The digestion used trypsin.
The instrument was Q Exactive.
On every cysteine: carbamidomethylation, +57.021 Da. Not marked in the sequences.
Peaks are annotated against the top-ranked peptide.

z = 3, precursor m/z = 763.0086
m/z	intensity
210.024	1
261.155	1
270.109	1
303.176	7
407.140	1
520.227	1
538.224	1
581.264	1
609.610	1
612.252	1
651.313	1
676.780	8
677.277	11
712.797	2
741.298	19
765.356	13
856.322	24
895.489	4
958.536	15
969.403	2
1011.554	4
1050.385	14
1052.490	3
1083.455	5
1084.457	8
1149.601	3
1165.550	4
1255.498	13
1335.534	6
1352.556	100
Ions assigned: [(303.176, "y2"), (581.264, "y4"), (741.298, "y5"), (856.322, "y6"), (969.403, "y7"), (1083.455, "y8"), (1255.498, "y10"), (1352.556, "y11"), (676.780, "y11(2+)"), (538.224, "b4"), (651.313, "b5"), (765.356, "b6"), (1335.534, "y11-17"), (407.140, "b3-18"), (520.227, "b4-18"), (270.109, "internal PGD"), (677.277, "y11(2+) 13C")]
Candidate peptides:
1. YCTILNVAPGDNLDCYDQR: high, 99%
Modified residues: only the fixed ones; Calculated monoisotopic mass: 2286.0045 Da; Mass error: -0.2 ppm; Backbone bonds with an ion: 11 of 18; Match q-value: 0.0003; Residues the ladder does not order: Y1-I4, V7-A8, G10-D11, Y16-D17, Q18-R19